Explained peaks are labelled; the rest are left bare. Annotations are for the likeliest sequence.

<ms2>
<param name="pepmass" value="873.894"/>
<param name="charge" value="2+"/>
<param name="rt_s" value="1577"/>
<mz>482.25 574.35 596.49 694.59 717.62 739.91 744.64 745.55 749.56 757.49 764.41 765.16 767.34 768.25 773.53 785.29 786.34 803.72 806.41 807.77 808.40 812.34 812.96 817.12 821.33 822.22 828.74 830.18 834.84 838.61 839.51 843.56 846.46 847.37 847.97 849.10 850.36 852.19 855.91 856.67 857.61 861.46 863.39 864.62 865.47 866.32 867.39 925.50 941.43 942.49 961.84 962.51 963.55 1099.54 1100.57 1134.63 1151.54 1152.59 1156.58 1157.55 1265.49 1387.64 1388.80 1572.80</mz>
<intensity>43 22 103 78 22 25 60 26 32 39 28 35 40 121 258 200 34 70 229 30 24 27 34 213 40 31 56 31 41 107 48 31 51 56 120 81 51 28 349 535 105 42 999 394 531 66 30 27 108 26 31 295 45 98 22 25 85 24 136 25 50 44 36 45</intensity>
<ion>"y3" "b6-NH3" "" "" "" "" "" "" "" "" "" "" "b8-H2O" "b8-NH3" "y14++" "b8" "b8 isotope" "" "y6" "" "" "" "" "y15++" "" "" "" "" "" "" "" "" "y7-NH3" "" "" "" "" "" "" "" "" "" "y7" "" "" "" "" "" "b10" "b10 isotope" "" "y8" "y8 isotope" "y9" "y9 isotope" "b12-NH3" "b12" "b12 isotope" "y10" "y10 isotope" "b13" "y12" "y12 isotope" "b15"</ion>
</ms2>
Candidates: {"NSGTGC[Propionamide]GHVGPINC[Carbamidomethyl]FR": "75%", "other": "25%"}
Precursor neutral mass: 1745.773 Da

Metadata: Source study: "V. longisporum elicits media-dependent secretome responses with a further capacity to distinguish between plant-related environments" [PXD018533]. This one is from Verticillium longisporum. Conditions of this sample: strain: Vl43; material: culture supernatant (exoproteome); medium: simulated xylem medium; time: 4 days in test medium after 4 days pre-culture. Cleaved with trypsin. Acquired on LTQ Orbitrap Velos with CID. Fragment masses are of low resolution, good to about 0.5 m/z.